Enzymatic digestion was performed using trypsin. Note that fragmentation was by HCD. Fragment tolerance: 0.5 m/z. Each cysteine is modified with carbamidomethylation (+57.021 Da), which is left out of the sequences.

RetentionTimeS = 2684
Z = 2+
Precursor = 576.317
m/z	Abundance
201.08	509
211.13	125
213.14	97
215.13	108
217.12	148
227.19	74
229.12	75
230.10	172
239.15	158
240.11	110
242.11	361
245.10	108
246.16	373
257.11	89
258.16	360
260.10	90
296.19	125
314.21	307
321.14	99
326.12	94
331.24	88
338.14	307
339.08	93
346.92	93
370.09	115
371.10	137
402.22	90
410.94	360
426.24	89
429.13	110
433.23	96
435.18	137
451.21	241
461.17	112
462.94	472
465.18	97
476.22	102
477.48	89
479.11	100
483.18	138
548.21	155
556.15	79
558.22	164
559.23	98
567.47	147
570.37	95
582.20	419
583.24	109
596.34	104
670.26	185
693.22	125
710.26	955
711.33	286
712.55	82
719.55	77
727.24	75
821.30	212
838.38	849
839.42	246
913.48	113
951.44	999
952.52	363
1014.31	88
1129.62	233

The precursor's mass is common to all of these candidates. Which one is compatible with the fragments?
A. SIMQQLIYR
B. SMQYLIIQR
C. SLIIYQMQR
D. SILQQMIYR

Select D (SILQQMIYR).

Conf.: near certain, 99%
Ions assigned: y7 = 951.44 | y5 = 710.26 | y6 = 838.38 | b2 = 201.08 | y4 = 582.20 | y7 M+1 = 952.52 | b3 = 314.21 | y2 = 338.14 | y5 M+1 = 711.33 | y6 M+1 = 839.42 | y3 = 451.21 | p-H2O 2+ = 567.47 | b3-H2O = 296.19 | y4 M+1 = 583.24 | y7 2+ = 476.22 | y2-NH3 = 321.14 | y3-H2O = 433.23 | b5 = 570.37